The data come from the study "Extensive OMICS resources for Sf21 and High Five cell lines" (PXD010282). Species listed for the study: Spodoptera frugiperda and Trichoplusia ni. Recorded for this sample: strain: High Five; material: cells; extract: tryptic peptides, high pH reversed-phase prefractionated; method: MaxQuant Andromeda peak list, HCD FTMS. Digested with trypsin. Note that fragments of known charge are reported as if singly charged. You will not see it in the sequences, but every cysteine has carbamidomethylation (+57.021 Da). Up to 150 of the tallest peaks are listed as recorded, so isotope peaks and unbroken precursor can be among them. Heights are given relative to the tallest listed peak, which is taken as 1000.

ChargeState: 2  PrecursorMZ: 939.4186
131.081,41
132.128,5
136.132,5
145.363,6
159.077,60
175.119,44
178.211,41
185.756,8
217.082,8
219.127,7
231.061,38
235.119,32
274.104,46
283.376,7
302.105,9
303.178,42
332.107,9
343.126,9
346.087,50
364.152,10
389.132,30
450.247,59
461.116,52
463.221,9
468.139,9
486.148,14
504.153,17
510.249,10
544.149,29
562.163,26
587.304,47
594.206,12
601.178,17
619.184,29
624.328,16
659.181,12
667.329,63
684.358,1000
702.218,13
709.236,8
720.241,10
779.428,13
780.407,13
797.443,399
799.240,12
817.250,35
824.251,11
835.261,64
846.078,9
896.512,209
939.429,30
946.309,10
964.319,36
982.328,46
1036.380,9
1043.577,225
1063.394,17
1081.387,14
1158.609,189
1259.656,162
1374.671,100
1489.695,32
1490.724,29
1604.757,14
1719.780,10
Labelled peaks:
  175.119 y1
  303.178 y2
  450.247 y3
  587.304 y4
  684.358 y5
  797.443 y6
  896.512 y7
  1043.577 y8
  1158.609 y9
  1259.656 y10
  1374.671 y11
  1489.695 y12
  1604.757 y13
  1719.780 y14
  159.077 b2
  274.104 b3
  389.132 b4
  504.153 b5
  619.184 b6
  720.241 b7
  835.261 b8
  982.328 b9
  1081.387 b10
  667.329 y5-NH3
  780.407 y6-NH3
  486.148 b5-H2O
  601.178 b6-H2O
  702.218 b7-H2O
  817.250 b8-H2O
  964.319 b9-H2O
  1063.394 b10-H2O
  131.081 a2
  217.082 int(DT)
  231.061 int(DD)
  235.119 int(PH)
  332.107 int(DDT)
  346.087 int(DDD)
  364.152 int(TDF)
  461.116 int(DDDD)
  463.221 int(TDFV)
  510.249 int(PHFQ)
Ranked matches:
* SADDDDTDFVLPHFQR | very high, 99%
Error: -0.1 ppm; Intensity explained: 91%; Bonds covered: 14 of 15